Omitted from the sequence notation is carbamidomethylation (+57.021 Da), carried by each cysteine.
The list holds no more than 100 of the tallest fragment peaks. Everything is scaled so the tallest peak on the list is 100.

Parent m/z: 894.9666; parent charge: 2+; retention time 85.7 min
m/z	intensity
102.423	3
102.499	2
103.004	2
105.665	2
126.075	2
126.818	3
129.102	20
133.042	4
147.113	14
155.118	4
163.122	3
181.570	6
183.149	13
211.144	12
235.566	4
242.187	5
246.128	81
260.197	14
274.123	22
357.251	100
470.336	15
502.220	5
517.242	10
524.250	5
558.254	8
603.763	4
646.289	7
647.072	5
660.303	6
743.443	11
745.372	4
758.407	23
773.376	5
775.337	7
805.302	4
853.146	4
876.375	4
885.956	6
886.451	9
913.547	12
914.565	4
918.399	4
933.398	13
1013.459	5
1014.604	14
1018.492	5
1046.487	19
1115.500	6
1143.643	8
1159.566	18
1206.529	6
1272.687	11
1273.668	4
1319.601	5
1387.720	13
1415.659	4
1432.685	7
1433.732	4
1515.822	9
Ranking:
#1 CIKDEETGLCLLPLK, probability 99%
Monoisotopic mass: 1787.9161 Da; Precursor error: +1.4 ppm; Bond coverage: 13 of 14; Protein match: Desmoplakin (DSP, P15924); Location: 2433-2447
Assignments:
357.251 y3
246.128 a2
758.407 y13^2
274.123 b2
129.102 y1-H2O
1046.487 b9
470.336 y4
147.113 y1
1014.604 y9
260.197 y2
183.149 internal LP-CO
1387.720 y12
933.398 b8
913.547 y8
211.144 internal LP
1272.687 y11
743.443 y6
517.242 b4
886.451 parent-NH3^2
1515.822 y13
1143.643 y10
775.337 b6
646.289 b5
1432.685 b12
660.303 b11^2
885.956 parent-H2O^2
1206.529 b10
242.187 y2-H2O
1018.492 a9
1319.601 b11
603.763 b10^2
1415.659 b12-NH3
876.375 b7
133.042 a1

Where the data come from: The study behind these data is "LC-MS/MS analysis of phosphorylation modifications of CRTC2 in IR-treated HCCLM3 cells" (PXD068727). The analysed material came from Homo sapiens. Sample conditions: strain: HCCLM3; material: cells; treatment: ionizing irradiation; extract: CRTC2 pull-down, tryptic digest. The proteins had been digested by trypsin. Instrument: Orbitrap Eclipse (fragmentation by HCD).